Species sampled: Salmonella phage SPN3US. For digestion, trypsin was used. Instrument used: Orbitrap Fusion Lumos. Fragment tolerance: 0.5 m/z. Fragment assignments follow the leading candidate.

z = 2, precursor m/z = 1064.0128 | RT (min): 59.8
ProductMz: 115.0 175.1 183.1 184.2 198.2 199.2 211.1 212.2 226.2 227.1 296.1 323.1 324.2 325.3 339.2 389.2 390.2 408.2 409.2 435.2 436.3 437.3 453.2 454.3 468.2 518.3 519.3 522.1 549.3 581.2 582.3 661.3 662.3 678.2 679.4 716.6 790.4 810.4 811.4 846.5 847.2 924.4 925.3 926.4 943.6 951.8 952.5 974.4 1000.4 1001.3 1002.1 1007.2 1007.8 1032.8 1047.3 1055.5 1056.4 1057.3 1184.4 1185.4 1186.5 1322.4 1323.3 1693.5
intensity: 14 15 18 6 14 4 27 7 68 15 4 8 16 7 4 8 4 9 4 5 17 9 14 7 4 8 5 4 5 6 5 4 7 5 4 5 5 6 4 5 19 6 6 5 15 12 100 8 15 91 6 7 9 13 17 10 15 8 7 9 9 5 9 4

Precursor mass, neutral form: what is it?
In daltons, 2126.011, from (m/z − 1.00728) × 2.

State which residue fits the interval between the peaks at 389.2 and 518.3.
The gap equals 129.1 and corresponds to glutamate (E), which has a residue mass of 129.0.

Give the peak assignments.
ion	m/z
y1+ +R	175.1
y3+ +LT	389.2
y4+ +E	518.3
y6+ +YE	810.4
y7+ +N	924.4
y13++	846.5
y15++ +PI	951.8
b2+ +PQ	226.2
b3+ +P	323.1
b4+ +I	436.3
b5+ +I	549.3
b8+ +EQH	943.6
a2+	198.2
a4+	408.2

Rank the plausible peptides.
PQPIIEQHEMNYEELTR
Confidence: near certain, 99%
Alternative assignments: nothing close